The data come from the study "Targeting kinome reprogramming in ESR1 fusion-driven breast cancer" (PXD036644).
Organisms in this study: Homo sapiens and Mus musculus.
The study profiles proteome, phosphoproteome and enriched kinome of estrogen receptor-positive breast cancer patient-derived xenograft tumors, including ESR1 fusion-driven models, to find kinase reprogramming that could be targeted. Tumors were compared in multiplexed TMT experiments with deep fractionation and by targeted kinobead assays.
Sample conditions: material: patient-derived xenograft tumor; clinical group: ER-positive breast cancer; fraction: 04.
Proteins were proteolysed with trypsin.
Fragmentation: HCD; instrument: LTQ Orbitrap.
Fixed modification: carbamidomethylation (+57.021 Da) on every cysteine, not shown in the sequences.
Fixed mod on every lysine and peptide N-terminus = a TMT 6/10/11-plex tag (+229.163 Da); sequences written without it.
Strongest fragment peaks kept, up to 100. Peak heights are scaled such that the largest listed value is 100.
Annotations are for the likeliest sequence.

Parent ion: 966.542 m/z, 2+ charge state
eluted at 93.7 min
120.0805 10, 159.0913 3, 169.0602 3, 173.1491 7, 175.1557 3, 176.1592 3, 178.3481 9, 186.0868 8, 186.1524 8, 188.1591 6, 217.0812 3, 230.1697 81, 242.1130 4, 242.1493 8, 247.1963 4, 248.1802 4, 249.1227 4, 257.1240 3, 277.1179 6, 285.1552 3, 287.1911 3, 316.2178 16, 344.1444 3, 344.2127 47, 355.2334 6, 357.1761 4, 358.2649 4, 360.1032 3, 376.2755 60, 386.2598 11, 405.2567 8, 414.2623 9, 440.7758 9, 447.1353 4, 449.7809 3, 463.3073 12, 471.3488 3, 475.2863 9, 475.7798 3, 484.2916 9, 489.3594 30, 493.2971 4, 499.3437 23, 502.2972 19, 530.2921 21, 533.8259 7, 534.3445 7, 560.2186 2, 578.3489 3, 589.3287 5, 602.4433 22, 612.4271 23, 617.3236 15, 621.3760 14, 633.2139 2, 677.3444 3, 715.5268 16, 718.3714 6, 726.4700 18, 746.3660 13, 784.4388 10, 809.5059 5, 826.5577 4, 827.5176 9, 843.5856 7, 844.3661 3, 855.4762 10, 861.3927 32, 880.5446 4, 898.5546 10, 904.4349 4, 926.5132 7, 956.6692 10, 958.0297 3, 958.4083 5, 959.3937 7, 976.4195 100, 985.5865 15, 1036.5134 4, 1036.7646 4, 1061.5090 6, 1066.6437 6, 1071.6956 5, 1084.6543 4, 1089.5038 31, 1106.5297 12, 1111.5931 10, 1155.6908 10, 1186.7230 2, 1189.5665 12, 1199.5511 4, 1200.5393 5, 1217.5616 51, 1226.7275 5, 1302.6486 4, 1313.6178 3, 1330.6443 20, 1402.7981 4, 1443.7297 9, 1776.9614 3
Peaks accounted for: {"y1 +K": 376.2755, "y2 +I": 489.3594, "y3 +L": 602.4433, "y4 +L": 715.5268, "y5 +Q": 843.5856, "y6 +L": 956.6692, "y7 +D": 1071.6956, "y8 +D": 1186.7230, "y10 +SE": 1402.7981, "b1 +N": 344.2127, "b2 +W": 530.2921, "b3 +S": 617.3236, "b4 +E": 746.3660, "b5 +D": 861.3927, "b6 +D": 976.4195, "b7 +L": 1089.5038, "b8 +Q": 1217.5616, "b9 +L": 1330.6443, "b10 +L": 1443.7297, "y1-H2O": 358.2649, "y2-H2O": 471.3488, "y5-NH3": 826.5577, "b5-NH3": 844.3661, "b6-H2O": 958.4083, "b6-NH3": 959.3937, "b8-H2O": 1199.5511, "b8-NH3": 1200.5393, "b9-NH3": 1313.6178, "a1": 316.2178, "a2": 502.2972, "a3": 589.3287, "a4": 718.3714, "a7": 1061.5090, "a8": 1189.5665, "a9": 1302.6486, "parent-NH3++": 958.0297, "int. SE": 217.0812, "int. LQ": 242.1493, "int. DDL": 344.1444, "int. LQL": 355.2334, "int. DLQ": 357.1761, "int. EDD": 360.1032, "int. SEDD": 447.1353, "imm. W": 159.0913, "whole tag": 230.1697}
Proposed peptide: NWSEDDLQLLIK (99%)
Mods: only the fixed ones
Chemical formula: C82[13C]8H144N18[15N]2O26
Matched intensity: 64%
Bond coverage: 11 of 11
Order taken from the database: none